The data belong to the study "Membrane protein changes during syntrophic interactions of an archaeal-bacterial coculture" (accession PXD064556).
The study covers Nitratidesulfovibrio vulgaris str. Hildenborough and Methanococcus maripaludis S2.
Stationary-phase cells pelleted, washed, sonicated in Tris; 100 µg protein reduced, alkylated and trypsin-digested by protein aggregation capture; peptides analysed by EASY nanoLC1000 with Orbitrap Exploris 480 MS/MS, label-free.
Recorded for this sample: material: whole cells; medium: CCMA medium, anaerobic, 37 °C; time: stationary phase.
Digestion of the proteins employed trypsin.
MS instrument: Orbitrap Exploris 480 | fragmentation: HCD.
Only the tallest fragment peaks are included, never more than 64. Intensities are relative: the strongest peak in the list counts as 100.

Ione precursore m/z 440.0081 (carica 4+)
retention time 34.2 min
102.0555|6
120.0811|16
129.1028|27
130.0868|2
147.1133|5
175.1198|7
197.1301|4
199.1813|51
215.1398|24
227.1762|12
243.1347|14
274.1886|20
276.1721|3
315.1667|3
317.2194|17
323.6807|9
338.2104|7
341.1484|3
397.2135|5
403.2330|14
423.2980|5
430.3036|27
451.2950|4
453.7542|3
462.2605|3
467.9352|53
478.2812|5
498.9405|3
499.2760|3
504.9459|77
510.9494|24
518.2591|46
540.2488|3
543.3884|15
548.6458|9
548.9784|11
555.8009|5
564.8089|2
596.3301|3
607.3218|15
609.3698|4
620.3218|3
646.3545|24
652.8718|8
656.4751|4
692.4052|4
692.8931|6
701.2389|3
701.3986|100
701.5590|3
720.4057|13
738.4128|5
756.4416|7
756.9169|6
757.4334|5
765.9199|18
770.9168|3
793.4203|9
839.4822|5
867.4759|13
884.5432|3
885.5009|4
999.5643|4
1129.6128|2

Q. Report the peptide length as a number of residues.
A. 14 residues long.

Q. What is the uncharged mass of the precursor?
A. 1756.003 Da, i.e. (m/z − 1.00728) × 4.

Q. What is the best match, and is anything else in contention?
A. LIEPLRELFKDEVR
ID confidence: 0.99

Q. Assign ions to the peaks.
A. y1 175.1198, y2 274.1886, y3 403.2330, y4 518.2591, y5 646.3545, y5^2 323.6807, y6 793.4203, y6^2 397.2135, y7^2 453.7542, y9^2 596.3301, y10^2 652.8718, y11^2 701.3986, y11^3 467.9352, y12^2 765.9199, y12^3 510.9494, y13^3 548.6458, b2 227.1762, y5-NH3^2 315.1667, y12-H2O^2 756.9169, b3-H2O 338.2104, a2 199.1813, int IE-CO 215.1398, int IE 243.1347, int FK 276.1721, int PLREL 609.3698, int PLRELF 756.4416, imm(E) 102.0555, imm(F) 120.0811, y13^3 iso1 548.9784